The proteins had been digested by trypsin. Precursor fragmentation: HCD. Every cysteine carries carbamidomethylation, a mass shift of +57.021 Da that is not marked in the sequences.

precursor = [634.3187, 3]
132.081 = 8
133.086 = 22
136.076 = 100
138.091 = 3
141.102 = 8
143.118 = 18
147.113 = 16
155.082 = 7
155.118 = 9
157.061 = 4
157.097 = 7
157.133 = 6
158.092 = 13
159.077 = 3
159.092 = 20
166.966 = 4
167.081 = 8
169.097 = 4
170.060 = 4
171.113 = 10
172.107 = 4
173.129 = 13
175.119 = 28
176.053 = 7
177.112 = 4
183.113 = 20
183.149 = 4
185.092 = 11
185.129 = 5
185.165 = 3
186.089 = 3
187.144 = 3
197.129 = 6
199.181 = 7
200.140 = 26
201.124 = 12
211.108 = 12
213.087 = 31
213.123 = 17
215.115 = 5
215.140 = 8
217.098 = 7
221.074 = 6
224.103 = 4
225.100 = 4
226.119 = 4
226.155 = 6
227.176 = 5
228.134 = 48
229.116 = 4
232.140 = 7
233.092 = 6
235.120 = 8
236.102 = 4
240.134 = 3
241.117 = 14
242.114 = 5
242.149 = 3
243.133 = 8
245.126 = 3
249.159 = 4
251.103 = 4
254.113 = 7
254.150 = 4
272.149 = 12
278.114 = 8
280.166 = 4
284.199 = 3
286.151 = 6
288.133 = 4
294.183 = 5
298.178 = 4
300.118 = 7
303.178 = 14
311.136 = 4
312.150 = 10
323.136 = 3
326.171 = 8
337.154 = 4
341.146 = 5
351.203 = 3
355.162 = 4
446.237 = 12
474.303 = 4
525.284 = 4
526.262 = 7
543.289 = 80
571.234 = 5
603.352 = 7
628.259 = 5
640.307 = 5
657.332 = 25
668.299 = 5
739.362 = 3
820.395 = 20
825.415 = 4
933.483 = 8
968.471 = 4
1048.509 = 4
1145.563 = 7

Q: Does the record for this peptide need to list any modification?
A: Yes. Present: methylation on E15.

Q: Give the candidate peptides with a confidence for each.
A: LNIGPSSSPDIYNPE[Methyl]AGR, highly likely

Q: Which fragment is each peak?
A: 175.119 y1, 232.140 y2, 303.178 y3, 446.237 y4, 543.289 y5, 272.149 y5 2+, 657.332 y6, 820.395 y7, 933.483 y8, 1048.509 y9, 1145.563 y10, 228.134 b2, 968.471 b10, 158.092 y1-NH3, 215.115 y2-NH3, 286.151 y3-NH3, 525.284 y5-H2O, 526.262 y5-NH3, 640.307 y6-NH3, 211.108 b2-NH3, 739.362 b8-NH3, 200.140 a2, 143.118 internal IG-CO, 155.082 internal GP, 157.097 internal PS-CO, 167.081 internal PS-H2O, 171.113 internal IG, 185.092 internal PS, 213.087 internal PD, 213.123 internal PE[Methyl]-CO, 224.103 internal GPS-H2O, 241.117 internal PE[Methyl], 242.114 internal GPS, 278.114 internal YN, 300.118 internal SPD, 326.171 internal PDI, 337.154 internal NPE[Methyl]-H2O, 355.162 internal NPE[Methyl], 571.234 internal PSSSPD, 136.076 imm. Y

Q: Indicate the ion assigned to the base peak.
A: It is imm. Y at m/z 136.076: the immonium ion of tyrosine.

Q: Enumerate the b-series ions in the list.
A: b2 and b10.

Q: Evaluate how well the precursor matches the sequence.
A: Theory gives m/z 634.3182; the error is then +0.8 ppm.